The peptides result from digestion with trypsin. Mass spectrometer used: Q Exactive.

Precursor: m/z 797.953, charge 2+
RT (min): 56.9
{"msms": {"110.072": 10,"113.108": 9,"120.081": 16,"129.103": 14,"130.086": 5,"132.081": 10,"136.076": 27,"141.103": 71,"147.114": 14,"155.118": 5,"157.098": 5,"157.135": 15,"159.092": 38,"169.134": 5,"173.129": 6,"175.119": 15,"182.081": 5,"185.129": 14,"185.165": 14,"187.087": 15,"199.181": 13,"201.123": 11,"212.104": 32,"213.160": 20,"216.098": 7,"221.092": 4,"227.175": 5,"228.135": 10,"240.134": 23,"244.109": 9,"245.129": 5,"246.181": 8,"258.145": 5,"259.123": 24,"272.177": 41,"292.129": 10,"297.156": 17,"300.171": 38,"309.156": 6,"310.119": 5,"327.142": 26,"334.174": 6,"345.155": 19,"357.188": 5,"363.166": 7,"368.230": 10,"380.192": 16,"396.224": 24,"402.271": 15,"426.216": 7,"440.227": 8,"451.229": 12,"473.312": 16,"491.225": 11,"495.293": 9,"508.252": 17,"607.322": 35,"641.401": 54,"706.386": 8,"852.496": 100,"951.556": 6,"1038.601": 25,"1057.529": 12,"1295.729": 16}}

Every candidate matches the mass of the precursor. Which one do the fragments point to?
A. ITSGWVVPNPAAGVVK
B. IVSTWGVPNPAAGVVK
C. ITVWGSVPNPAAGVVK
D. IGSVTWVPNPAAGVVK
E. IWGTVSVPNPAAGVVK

E, namely IWGTVSVPNPAAGVVK.

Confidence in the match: 99%
Peak annotations: 147.114: y1+ | 246.181: y2+ | 402.271: y4+ | 473.312: y5+ | 641.401: y7+ | 852.496: y9+ | 951.556: y10+ | 1038.601: y11+ | 1295.729: y14+ | 300.171: b2+ | 357.188: b3+ | 129.103: y1-H2O+ | 130.086: y1-NH3+ | 440.227: b4-H2O+ | 272.177: a2+ | 228.135: int(AGV) | 240.134: int(PAA) | 258.145: int(GTV) | 297.156: int(PAAG) | 309.156: int(PNP) | 345.155: int(WGT) | 380.192: int(PNPA) | 396.224: int(PAAGV) | 451.229: int(PNPAA) | 495.293: int(PAAGVV) | 508.252: int(PNPAAG) | 159.092: W immonium